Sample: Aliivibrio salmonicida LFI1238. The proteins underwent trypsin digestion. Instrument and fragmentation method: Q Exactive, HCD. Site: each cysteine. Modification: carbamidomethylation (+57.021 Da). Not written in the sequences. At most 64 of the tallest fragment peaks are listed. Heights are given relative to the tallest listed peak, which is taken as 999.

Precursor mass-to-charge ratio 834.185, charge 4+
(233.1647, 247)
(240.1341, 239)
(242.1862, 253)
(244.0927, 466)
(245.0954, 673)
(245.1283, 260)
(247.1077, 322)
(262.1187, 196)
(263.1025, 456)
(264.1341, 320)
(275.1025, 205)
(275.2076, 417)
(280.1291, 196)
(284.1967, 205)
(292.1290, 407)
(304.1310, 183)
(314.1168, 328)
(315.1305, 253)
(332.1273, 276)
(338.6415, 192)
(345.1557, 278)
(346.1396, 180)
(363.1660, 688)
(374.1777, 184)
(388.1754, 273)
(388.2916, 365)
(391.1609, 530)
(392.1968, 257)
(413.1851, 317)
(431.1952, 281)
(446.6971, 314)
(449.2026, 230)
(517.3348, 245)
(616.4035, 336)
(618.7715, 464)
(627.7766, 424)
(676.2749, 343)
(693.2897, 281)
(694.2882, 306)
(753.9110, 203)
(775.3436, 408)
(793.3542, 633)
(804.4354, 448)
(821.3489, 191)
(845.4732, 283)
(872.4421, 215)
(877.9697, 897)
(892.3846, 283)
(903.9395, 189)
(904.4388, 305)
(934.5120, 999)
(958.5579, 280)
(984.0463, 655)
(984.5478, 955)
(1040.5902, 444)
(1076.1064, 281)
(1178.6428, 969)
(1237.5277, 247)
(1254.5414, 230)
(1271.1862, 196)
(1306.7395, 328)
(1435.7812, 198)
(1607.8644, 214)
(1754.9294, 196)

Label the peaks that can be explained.
275.2076 [y2 +KK], 388.2916 [y3 +L], 517.3348 [y4 +E], 616.4035 [y5 +V], 845.4732 [y7 +ND], 958.5579 [y8 +L], 1178.6428 [y10 +GY], 1306.7395 [y11 +K], 1435.7812 [y12 +E], 753.9110 [y13^2+ +A], 1607.8644 [y14 +T], 804.4354 [y14^2+], 1754.9294 [y15 +F], 877.9697 [y15^2+], 934.5120 [y16^2+ +I], 984.0463 [y17^2+ +V], 1040.5902 [y18^2+ +L], 1076.1064 [y19^2+ +A], 1271.1862 [y22^2+ +FDQ], 292.1290 [b2 +QY], 363.1660 [b3 +A], 694.2882 [b6 +PM[+15.9949]S], 793.3542 [b7 +V], 1254.5414 [b11], 275.1025 [b2-NH3], 345.1557 [b3-H2O], 346.1396 [b3-NH3], 676.2749 [b6-H2O], 775.3436 [b7-H2O], 1237.5277 [b11-NH3], 264.1341 [a2], 242.1862 [LK internal], 244.0927 [DQ internal], 245.0954 [PM[+15.9949] internal], 263.1025 [FD internal], 284.1967 [ALV internal], 314.1168 [PM[+15.9949]S-H2O internal], 315.1305 [DQA internal], 332.1273 [PM[+15.9949]S internal], 391.1609 [FDQ internal], 431.1952 [PM[+15.9949]SV internal], 449.2026 [SVFD internal], 693.2897 [PM[+15.9949]SVFD internal], 984.5478 [y17^2+ iso1]

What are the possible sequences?
1) QYAPM[+15.9949]SVFDQALVIFTAEKGYLNDVELKK - 99%

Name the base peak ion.
The m/z 934.5120 peak is y16^2+, meaning the last 16 residues (IFTAEKGYLNDVELKK), charge 2+.

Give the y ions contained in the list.
y2, y3, y4, y5, y7, y8, y10, y11, y12, y13, y14, y15, y16, y17, y18, y19 and y22.

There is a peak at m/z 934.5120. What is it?
The peak at m/z 934.5120 comes from y16^2+, that is, the last 16 residues (IFTAEKGYLNDVELKK), charge 2+.

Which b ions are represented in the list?
b2, b3, b6, b7 and b11.